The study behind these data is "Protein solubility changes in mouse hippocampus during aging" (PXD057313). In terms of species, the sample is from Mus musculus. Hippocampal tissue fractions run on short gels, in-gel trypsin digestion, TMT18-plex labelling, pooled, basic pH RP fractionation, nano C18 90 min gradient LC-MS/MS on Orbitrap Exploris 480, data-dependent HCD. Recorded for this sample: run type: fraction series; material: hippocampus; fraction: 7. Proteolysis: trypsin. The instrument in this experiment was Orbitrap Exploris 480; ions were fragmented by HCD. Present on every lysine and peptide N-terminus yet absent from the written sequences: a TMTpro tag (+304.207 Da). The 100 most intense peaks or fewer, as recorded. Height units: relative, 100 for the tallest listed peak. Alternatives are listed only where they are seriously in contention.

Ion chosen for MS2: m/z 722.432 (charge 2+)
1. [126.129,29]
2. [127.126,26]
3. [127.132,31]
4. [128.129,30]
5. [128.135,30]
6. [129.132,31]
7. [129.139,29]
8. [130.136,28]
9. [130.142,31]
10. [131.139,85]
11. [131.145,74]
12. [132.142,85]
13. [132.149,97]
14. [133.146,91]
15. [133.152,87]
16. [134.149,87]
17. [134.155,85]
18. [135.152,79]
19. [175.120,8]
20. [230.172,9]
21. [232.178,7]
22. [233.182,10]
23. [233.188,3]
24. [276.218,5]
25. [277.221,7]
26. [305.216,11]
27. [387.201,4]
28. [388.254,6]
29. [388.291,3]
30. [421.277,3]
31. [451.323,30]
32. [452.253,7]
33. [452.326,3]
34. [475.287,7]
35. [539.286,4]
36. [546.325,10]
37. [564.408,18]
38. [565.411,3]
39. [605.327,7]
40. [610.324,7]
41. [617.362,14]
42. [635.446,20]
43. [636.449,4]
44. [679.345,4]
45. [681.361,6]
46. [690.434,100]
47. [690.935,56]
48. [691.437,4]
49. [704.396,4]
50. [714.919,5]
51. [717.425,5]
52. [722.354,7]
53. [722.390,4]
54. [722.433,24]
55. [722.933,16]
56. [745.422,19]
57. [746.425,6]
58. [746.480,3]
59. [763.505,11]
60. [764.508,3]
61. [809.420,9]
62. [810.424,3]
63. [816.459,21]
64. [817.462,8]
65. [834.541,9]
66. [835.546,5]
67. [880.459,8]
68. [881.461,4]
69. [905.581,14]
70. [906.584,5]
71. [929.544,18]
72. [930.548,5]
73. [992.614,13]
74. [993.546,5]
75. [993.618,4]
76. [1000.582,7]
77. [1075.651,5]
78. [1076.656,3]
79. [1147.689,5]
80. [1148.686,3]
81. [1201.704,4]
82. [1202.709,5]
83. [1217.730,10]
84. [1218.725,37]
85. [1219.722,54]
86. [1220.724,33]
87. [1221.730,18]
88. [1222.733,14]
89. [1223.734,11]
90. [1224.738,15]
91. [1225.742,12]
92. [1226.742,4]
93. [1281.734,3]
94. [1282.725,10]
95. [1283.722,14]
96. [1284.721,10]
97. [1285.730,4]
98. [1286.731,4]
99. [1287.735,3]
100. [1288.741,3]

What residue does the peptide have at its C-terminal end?
Lysine (K).

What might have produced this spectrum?
  M[+15.9949]SAAQALK: 0.99

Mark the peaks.
451.323 y1 | 564.408 y2 | 635.446 y3 | 763.505 y4 | 834.541 y5 | 905.581 y6 | 992.614 y7 | 452.253 b1 | 539.286 b2 | 610.324 b3 | 681.361 b4 | 809.420 b5 | 880.459 b6 | 993.546 b7 | 746.480 y4-NH3 | 475.287 b2-CH4SO | 546.325 b3-CH4SO | 617.362 b4-CH4SO | 745.422 b5-CH4SO | 816.459 b6-CH4SO | 929.544 b7-CH4SO | 690.434 precursor-CH4SO(2+) | 722.433 precursor(2+) | 305.216 cleaved tag | 126.129 reporter ion | 127.126 reporter ion | 127.132 reporter ion | 128.129 reporter ion | 128.135 reporter ion | 129.132 reporter ion | 129.139 reporter ion | 130.136 reporter ion | 130.142 reporter ion | 131.139 reporter ion | 131.145 reporter ion | 132.142 reporter ion | 132.149 reporter ion | 133.146 reporter ion | 133.152 reporter ion | 134.149 reporter ion | 134.155 reporter ion | 135.152 reporter ion | 452.326 y1 M+1 | 565.411 y2 M+1 | 636.449 y3 M+1 | 690.935 precursor-CH4SO(2+) M+1 | 691.437 precursor-CH4SO(2+) M+2 | 722.933 precursor(2+) M+1 | 746.425 b5-CH4SO M+1 | 764.508 y4 M+1 | 810.424 b5 M+1 | 817.462 b6-CH4SO M+1 | 835.546 y5 M+1 | 881.461 b6 M+1 | 906.584 y6 M+1 | 930.548 b7-CH4SO M+1 | 993.618 y7 M+1